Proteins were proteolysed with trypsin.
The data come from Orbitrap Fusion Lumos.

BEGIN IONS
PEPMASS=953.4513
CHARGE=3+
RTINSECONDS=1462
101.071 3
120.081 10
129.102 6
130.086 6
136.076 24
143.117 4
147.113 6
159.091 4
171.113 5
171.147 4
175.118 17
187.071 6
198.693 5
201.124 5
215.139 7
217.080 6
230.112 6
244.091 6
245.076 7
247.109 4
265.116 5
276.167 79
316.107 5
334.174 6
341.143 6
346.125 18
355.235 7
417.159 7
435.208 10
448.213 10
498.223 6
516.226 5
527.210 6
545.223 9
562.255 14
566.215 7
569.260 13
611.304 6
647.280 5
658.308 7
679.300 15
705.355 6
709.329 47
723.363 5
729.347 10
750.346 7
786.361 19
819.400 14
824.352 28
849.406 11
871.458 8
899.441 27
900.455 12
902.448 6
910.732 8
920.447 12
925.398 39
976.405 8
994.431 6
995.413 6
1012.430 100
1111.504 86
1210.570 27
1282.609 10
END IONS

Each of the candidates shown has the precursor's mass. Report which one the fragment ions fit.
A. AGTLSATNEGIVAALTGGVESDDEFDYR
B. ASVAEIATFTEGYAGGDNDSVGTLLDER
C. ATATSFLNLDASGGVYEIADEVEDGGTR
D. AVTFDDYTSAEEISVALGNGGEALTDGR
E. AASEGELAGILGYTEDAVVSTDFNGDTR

E, peptide AASEGELAGILGYTEDAVVSTDFNGDTR. b and y ions that find a matching peak: 2 for A, 1 for B, 2 for C, 3 for D and 16 for E.

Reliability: very strong
Peak annotations:
- immonium F, 120.081
- immonium Y, 136.076
- internal GI-28, 143.117
- internal GI, 171.113
- y1, 175.118
- internal EG, 187.071
- internal SE, 217.080
- b3, 230.112
- internal ED, 245.076
- internal YT-18, 247.109
- internal YT, 265.116
- y2, 276.167
- internal LGY, 334.174
- b4-18, 341.143
- internal TED, 346.125
- internal LAGI, 355.235
- internal TEDA, 417.159
- y4, 448.213
- b6-18, 527.210
- b6, 545.223
- y5, 562.255
- b7, 658.308
- y6, 709.329
- b8, 729.347
- b9, 786.361
- y7, 824.352
- b10, 899.441
- y8, 925.398
- y9-18, 994.431
- y9-17, 995.413
- y9, 1012.430
- y10, 1111.504
- y11, 1210.570